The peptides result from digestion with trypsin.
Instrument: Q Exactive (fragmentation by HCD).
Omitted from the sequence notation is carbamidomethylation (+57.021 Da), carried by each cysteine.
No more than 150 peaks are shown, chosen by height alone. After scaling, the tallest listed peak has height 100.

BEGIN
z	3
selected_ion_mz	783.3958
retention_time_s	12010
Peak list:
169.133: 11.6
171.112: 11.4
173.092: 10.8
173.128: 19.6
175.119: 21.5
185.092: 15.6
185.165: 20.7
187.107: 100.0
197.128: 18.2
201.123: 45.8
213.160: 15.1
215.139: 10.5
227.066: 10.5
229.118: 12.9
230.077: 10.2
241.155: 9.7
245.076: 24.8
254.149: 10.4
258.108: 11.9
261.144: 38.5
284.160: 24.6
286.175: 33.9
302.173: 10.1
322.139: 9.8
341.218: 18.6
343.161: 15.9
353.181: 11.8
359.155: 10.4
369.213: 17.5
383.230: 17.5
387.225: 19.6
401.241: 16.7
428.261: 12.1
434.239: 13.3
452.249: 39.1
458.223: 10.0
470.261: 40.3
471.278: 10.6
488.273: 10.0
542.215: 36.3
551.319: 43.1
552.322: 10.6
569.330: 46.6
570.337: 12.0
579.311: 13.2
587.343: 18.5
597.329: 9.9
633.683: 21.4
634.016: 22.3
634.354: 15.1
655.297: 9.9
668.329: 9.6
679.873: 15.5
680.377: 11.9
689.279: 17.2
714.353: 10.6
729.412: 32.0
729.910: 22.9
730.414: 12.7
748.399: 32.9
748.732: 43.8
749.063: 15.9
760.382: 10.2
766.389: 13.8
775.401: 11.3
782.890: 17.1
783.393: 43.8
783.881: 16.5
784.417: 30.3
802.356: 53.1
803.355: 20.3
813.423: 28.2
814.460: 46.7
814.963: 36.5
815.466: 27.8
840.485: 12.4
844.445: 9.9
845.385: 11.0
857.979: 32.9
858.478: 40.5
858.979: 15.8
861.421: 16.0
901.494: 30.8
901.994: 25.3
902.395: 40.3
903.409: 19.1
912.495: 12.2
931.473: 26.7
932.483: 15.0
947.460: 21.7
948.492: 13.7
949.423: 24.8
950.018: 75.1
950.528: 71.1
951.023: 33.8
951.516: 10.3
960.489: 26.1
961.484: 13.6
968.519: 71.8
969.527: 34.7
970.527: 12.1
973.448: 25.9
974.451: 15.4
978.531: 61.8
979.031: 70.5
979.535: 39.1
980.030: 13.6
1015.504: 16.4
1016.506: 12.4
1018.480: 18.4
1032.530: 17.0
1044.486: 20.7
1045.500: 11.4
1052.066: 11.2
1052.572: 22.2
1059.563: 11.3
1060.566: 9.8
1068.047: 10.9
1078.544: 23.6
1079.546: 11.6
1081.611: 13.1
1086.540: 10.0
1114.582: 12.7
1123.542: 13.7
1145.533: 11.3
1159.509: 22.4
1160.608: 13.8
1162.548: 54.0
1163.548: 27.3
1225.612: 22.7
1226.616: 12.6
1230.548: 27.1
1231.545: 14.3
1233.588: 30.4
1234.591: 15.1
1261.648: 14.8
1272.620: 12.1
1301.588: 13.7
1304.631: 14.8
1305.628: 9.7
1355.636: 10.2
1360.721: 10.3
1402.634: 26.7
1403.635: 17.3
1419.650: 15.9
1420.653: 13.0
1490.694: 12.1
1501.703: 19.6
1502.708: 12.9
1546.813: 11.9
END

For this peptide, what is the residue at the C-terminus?
Glutamate, i.e. E.

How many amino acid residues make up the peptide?
23 residues in total.

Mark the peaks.
b2 (187.107), y10 (1162.548), y7 (802.356), b6-H2O (569.330), precursor³⁺ (783.393), b9 (858.478), b5-H2O (470.261), y2 (261.144), b3 (286.175), y11 (1233.588), b17-H2O²⁺ (813.423), y10 13C (1163.548), y13-NH3 (1402.634), y8 (949.423), VTT-H2O internal (284.160), y7 13C (803.355), b4 (387.225), b6 (587.343), b4-H2O (369.213), y13-NH3 13C (1403.635), VVTT internal (401.241), NDL internal (343.161), y13 (1419.650), y11 13C (1234.591), y12 (1304.631), y13 13C (1420.653), b9-H2O (840.485), y14 (1490.694), b6-H2O 13C (570.337), b16 (1546.813), AAD internal (258.108), y10-NH3 (1145.533), TAAD internal (359.155), VTT internal (302.173), b5 (488.273), y12 13C (1305.628)

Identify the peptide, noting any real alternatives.
SVVTTVVTAADAAGRFPSQNDLE
Reliability: 99%

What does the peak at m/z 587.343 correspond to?
m/z 587.343 is labelled b6, which refers to the first 6 residues (SVVTTV), charge 1+.

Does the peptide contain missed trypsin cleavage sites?
1 left uncut: after R15.

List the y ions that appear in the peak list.
y2, y7, y8, y10, y11, y12, y13 and y14.